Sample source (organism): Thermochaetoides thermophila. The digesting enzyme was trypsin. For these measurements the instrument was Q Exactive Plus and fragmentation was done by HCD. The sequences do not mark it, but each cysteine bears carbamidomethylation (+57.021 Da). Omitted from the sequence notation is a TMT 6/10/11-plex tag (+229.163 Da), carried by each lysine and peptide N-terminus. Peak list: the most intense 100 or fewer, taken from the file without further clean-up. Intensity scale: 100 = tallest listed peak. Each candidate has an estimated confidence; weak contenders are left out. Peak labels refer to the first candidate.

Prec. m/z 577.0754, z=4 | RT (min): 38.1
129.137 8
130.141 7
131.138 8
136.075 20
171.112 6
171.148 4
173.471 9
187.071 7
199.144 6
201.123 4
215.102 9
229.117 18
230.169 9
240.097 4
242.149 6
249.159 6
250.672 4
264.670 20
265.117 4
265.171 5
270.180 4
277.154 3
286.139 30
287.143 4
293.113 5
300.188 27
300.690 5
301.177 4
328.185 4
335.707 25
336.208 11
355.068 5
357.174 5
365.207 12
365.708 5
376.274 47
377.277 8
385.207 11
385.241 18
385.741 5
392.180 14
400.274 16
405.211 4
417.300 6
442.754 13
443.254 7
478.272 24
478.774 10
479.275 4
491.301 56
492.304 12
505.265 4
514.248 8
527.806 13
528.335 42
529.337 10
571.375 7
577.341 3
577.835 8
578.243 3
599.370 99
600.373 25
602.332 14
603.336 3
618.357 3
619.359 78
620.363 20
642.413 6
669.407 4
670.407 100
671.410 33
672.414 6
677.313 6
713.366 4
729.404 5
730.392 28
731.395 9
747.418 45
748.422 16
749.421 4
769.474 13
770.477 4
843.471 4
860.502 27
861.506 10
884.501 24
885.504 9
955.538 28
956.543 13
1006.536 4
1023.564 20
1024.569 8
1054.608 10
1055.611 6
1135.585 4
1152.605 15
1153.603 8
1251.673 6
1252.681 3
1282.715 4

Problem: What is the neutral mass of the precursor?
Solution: Using (m/z − 1.00728) × 4, the mass is 2304.272 Da.

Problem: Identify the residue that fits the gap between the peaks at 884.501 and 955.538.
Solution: The residue mass of alanine (A) is 71.037, which matches the gap of 71.037.

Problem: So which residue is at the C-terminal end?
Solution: Residue: lysine (K).

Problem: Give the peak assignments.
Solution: 376.274 is y1; 491.301 is y2; 619.359 is y3; 747.418 is y4; 860.502 is y5; 1023.564 is y6; 1152.605 is y7; 1251.673 is y8; 400.274 is b2; 528.335 is b3; 599.370 is b4; 670.407 is b5; 769.474 is b6; 884.501 is b7; 955.538 is b8; 1054.608 is b9; 1282.715 is b11; 602.332 is y3-NH3; 729.404 is y4-H2O; 730.392 is y4-NH3; 843.471 is y5-NH3; 1006.536 is y6-NH3; 1135.585 is y7-NH3; 571.375 is a4; 642.413 is a5; 171.112 is internal AV; 171.148 is internal VV-CO; 187.071 is internal DA; 199.144 is internal VV; 201.123 is internal VE-CO; 215.102 is internal VD; 229.117 is internal VE; 242.149 is internal IQ; 249.159 is internal YL-CO; 265.117 is internal EY-CO; 270.180 is internal AVV; 277.154 is internal YL; 286.139 is internal AVD; 293.113 is internal EY; 328.185 is internal VVE; 357.174 is internal AAVD; 385.207 is internal VDAV; 392.180 is internal VEY; 405.211 is internal YLQ; 505.265 is internal VEYL; 136.075 is imm Y; 230.169 is cleaved tag; 129.137 is tag reporter; 130.141 is tag reporter; 131.138 is tag reporter; 287.143 is internal AVD M+1; 377.277 is y1 M+1; 492.304 is y2 M+1; 529.337 is b3 M+1; 600.373 is b4 M+1; 603.336 is y3-NH3 M+1; 620.363 is y3 M+1; 671.410 is b5 M+1; 672.414 is b5 M+2; 731.395 is y4-NH3 M+1; 748.422 is y4 M+1; 749.421 is y4 M+2; 770.477 is b6 M+1; 861.506 is y5 M+1; 885.504 is b7 M+1; 956.543 is b8 M+1; 1024.569 is y6 M+1; 1055.611 is b9 M+1; 1153.603 is y7 M+1; 1252.681 is y8 M+1

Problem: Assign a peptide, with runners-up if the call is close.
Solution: GIQAAVDAVVEYLQQN(+0.98)K 99%

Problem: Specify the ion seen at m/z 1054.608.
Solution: What appears at m/z 1054.608 is b9, namely the first 9 residues (GIQAAVDAV), charge 1+.

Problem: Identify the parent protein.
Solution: Mitochondrial heat shock protein 60-like protein (CTHT_0006080, G0RYB3, Chaetomium thermophilum), residues 145 to 161.

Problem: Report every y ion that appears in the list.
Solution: y1, y2, y3, y4, y5, y6, y7 and y8.

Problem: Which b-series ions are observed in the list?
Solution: b2, b3, b4, b5, b6, b7, b8, b9 and b11.